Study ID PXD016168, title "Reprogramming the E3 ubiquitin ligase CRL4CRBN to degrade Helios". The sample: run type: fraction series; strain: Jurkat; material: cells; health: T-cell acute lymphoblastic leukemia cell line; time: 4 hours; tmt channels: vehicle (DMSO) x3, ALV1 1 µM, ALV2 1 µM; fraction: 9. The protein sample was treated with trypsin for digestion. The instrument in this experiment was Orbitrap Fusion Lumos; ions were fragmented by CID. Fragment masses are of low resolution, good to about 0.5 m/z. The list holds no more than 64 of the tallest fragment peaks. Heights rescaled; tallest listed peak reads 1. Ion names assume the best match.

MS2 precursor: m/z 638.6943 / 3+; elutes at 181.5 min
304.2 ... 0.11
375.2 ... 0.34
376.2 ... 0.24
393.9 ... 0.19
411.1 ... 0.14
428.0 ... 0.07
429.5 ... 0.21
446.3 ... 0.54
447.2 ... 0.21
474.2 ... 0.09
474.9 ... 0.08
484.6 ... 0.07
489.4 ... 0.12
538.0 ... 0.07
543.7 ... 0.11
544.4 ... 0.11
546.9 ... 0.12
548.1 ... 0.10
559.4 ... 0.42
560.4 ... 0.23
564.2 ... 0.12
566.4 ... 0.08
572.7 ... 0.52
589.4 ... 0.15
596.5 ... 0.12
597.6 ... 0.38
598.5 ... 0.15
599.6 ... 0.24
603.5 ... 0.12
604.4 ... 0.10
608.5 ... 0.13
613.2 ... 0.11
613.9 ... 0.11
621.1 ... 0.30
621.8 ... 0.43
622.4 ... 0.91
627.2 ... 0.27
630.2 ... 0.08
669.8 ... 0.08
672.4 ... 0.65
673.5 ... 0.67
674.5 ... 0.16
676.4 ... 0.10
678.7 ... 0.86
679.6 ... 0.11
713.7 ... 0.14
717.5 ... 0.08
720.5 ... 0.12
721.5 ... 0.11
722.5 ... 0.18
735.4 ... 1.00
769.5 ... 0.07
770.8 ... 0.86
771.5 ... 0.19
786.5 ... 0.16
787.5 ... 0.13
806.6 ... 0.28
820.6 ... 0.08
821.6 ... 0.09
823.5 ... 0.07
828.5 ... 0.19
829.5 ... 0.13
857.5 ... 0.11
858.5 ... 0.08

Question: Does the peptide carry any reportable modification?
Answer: Yep: a TMT 6/10/11-plex tag on the N-terminus and carbamidomethylation on C1.

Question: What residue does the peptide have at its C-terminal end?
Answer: R, arginine.

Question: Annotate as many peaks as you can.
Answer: y2 at 304.2, y3 at 375.2, y4 at 446.3, y5 at 559.4, y6 at 672.4, y7 at 771.5, y8 at 828.5, b4 at 673.5, b5 at 786.5, b6 at 857.5, b8 2+ at 543.7, b9 2+ at 572.7, b11 2+ at 678.7, b12 2+ at 735.4, b13 2+ at 770.8, b5-NH3 at 769.5, b10 2+ or y12 2+ at 621.8, y4 M+1 at 447.2, b4 M+1 at 674.5, y8 M+1 at 829.5, b6 M+1 at 858.5

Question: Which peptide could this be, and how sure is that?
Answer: (+229.16)-C(+57.02)LGILANDGVLLAAER, probability 99%

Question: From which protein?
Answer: Proteasome subunit alpha type-4 (PSMA4, P25789), residues 34 to 49.

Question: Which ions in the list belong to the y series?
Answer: y2, y3, y4, y5, y6, y7 and y8.

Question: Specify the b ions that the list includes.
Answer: b4, b5, b6, b8, b9, b11, b12 and b13.

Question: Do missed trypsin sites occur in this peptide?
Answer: No.